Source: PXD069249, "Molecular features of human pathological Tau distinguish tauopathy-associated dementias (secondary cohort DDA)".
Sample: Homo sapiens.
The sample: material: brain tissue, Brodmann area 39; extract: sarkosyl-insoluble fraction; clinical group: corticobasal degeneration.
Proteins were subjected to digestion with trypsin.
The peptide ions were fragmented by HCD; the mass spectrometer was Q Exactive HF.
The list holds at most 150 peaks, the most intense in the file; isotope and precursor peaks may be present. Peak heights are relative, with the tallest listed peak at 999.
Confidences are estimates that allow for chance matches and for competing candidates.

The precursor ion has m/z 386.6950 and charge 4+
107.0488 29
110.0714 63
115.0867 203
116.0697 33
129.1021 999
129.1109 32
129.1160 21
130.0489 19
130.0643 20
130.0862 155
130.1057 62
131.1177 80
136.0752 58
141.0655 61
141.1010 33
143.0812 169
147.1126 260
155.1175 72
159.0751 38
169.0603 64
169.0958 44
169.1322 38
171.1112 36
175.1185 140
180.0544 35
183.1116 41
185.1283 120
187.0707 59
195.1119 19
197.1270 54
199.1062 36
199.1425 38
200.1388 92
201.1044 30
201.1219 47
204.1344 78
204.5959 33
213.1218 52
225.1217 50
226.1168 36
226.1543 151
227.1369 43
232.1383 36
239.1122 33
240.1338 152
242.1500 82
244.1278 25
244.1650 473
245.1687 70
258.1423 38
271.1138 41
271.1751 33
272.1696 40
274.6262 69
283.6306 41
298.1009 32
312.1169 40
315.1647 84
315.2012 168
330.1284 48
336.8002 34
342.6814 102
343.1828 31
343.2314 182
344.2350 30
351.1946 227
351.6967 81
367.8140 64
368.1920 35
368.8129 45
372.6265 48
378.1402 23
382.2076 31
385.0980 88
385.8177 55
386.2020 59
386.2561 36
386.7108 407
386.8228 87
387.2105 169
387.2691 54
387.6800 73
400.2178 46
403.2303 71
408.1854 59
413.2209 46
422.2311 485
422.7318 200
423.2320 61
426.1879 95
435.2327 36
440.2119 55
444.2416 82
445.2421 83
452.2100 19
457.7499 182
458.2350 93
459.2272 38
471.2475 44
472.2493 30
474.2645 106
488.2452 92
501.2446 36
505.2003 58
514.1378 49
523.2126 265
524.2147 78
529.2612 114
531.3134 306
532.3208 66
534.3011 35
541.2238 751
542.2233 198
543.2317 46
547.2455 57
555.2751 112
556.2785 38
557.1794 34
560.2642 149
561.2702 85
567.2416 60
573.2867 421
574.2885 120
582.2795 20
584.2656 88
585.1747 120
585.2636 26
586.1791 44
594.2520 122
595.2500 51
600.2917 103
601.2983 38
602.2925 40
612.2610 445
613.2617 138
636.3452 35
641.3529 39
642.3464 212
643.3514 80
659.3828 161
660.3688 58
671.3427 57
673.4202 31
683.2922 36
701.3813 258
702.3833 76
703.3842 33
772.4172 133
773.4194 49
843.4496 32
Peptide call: EGEKDAAAAKEEAPK (99%)
Mods: none; Molecular formula: C64H106N18O26; Monoisotopic mass: 1542.7526 Da; Bond coverage: 10 of 14; Protein match: Brain acid soluble protein 1 (BASP1, P80723); Location: 70-84; Measured neutral mass: 1542.751 Da; Order not fixed by the main ion series: E1-G2, E3-A6
Identified fragments: 129.1021 y1-H2O; 541.2238 b5-H2O; 422.2311 y8²⁺; 244.1650 y2; 612.2610 b6-H2O; 573.2867 y5; 147.1126 y1; 701.3813 y6; 351.1946 y6²⁺; 115.0867 AA-CO internal; 422.7318 y8²⁺ iso1; 542.2233 b5-H2O iso1; 457.7499 y9²⁺; 143.0812 AA internal; 315.2012 y3; 130.0862 y1-NH3; 226.1543 y2-H2O; 613.2617 b6-H2O iso1; 772.4172 y7; 574.2885 y5 iso1; 555.2751 y5-H2O; 342.6814 y6-NH3²⁺; 200.1388 AK internal; 315.1647 GEK internal; 444.2416 y4; 351.6967 y6²⁺ iso1; 702.3833 y6 iso1; 245.1687 y2 iso1; 169.0603 b2-H2O; 423.2320 y8²⁺ iso2; 187.0707 b2; 386.2020 KDAA internal; 773.4194 y7 iso1; 330.1284 EEA internal; 400.2178 AAKE internal; 543.2317 b5-H2O iso2; 169.0958 AP internal; 227.1369 y2-NH3; 271.1138 b5-H2O²⁺; 312.1169 EEA-H2O internal; 159.0751 a2; 258.1423 y7³⁺; 556.2785 y5-H2O iso1; 683.2922 b7-H2O; 271.1751 AAK internal; 141.1010 AP-CO internal; 703.3842 y6 iso2; 298.1009 b3-H2O; 843.4496 y8; 343.1828 y6-NH3²⁺ iso1; 244.1278 KD internal